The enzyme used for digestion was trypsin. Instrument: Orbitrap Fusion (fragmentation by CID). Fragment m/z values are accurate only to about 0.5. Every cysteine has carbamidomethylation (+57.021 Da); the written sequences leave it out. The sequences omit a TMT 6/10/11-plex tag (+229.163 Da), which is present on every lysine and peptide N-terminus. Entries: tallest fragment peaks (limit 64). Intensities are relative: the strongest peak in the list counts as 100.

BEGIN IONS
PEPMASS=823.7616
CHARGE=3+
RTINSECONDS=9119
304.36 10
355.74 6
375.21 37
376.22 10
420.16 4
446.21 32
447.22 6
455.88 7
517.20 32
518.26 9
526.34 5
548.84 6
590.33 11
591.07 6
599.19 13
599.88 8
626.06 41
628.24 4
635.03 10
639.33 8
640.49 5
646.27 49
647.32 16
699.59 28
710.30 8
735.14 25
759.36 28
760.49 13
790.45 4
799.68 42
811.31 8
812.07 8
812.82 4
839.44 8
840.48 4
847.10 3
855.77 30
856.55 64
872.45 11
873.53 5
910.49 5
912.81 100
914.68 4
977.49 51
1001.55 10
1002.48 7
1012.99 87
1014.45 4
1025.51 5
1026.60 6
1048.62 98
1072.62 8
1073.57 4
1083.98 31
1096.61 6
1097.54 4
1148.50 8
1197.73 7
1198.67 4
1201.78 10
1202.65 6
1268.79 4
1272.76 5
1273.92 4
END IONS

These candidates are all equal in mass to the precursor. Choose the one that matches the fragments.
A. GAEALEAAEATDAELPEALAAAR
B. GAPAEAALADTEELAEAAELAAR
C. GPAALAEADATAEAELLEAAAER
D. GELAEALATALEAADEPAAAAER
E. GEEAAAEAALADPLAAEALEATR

C, sequence GPAALAEADATAEAELLEAAAER.

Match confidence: secure
Matched peaks: 375.21 [y3+], 446.21 [y4+], 517.20 [y5+], 646.27 [y6+], 759.36 [y7+], 872.45 [y8+], 1001.55 [y9+], 1072.62 [y10+], 1201.78 [y11+], 1272.76 [y12+], 526.34 [b4+], 639.33 [b5+], 710.30 [b6+], 839.44 [b7+], 910.49 [b8+], 1025.51 [b9+], 1096.61 [b10+], 1197.73 [b11+], 599.19 [b11++], 1268.79 [b12+], 635.03 [b12++], 699.59 [b13++], 735.14 [b14++], 799.68 [b15++], 855.77 [b16++], 912.81 [b17++], 977.49 [b18++], 1012.99 [b19++], 1083.98 [b21++], 590.33 [b11-H2O++], 626.06 [b12-H2O++], 790.45 [b15-H2O++], 847.10 [b16-H2O++], 376.22 [y3+ iso1], 447.22 [y4+ iso1], 518.26 [y5+ iso1], 647.32 [y6+ iso1], 760.49 [y7+ iso1], 840.48 [b7+ iso1], 873.53 [y8+ iso1], 1002.48 [y9+ iso1], 1073.57 [y10+ iso1], 1097.54 [b10+ iso1], 1198.67 [b11+ iso1], 1202.65 [y11+ iso1], 1273.92 [y12+ iso1]